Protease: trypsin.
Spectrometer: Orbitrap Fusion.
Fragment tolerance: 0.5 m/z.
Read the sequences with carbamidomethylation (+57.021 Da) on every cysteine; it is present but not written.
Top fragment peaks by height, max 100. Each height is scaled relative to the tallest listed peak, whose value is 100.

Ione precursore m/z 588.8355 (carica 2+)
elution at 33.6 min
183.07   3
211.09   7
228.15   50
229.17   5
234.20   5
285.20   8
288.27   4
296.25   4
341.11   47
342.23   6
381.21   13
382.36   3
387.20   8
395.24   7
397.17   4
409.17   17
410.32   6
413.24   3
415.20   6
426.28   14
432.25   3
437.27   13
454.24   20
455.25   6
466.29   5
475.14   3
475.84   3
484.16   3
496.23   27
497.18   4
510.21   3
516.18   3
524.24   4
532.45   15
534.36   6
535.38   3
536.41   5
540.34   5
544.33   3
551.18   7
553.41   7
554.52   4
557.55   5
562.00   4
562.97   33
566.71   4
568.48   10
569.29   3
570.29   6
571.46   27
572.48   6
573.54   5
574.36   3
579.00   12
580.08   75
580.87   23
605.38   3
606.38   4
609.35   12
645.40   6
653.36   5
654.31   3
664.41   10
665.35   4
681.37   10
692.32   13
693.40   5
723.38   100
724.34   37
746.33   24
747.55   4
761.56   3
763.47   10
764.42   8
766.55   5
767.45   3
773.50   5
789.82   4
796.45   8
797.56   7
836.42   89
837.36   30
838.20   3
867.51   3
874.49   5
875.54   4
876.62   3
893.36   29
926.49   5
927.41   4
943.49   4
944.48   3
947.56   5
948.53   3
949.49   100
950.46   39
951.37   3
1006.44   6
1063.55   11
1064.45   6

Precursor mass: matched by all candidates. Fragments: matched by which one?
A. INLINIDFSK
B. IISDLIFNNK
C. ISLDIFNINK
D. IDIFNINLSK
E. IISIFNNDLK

Candidate A: INLINIDFSK. Looking at matched b and y ions, we get 17 for A, 5 for B, 3 for C, 9 for D and 6 for E.

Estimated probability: 0.99
Explained peaks: y2 at 234.20, y3 at 381.21, y4 at 496.23, y5 at 609.35, y6 at 723.38, y7 at 836.42, y8 at 949.49, y9 at 1063.55, y9++ at 532.45, b2 at 228.15, b3 at 341.11, b4 at 454.24, b6 at 681.37, b7 at 796.45, b8 at 943.49, b2-NH3 at 211.09, b4-NH3 at 437.27, b6-NH3 at 664.41, b8-NH3 at 926.49, a4 at 426.28, a5 at 540.34, parent-H2O++ at 580.08, y3 13C at 382.36, b4 13C at 455.25, y4 13C at 497.18, b6-NH3 13C at 665.35, y6 13C at 724.34, y7 13C at 837.36, y8 13C at 950.46, y9 13C at 1064.45